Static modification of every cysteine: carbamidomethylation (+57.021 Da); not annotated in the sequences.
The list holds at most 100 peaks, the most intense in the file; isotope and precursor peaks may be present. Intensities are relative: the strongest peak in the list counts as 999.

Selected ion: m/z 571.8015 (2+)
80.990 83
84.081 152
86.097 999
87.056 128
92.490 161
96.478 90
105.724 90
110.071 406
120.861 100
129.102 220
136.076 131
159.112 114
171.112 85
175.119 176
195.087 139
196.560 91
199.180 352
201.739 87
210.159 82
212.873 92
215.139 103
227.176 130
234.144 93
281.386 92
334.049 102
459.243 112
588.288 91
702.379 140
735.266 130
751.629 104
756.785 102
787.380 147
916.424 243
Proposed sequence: LLEAQEHFR
Match probability: 99%
Formula: C51H79N15O15
Calculated mass: 1141.5880 Da
Mass error: +0.4 ppm
Share of listed intensity explained: 49%
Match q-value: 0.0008
Protein: Spectrin alpha chain, non-erythrocytic 1 (SPTAN1, A0A671Y1K4)
Position in protein: 2109-2117
Order not fixed by the main ion series: A4-Q5, H7-F8
Annotation: 175.119 -> y1 | 459.243 -> y3 | 588.288 -> y4 | 787.380 -> y6 | 916.424 -> y7 | 227.176 -> b2 | 199.180 -> a2 | 86.097 -> imm(L/I) | 110.071 -> imm(H)

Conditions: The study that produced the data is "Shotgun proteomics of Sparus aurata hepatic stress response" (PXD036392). Sample: Sparus aurata. Recorded for this sample: material: liver; trial: overcrowding; time: 54 days. Enzymatic digestion was performed using trypsin. Measurements were performed with Q Exactive as the instrument.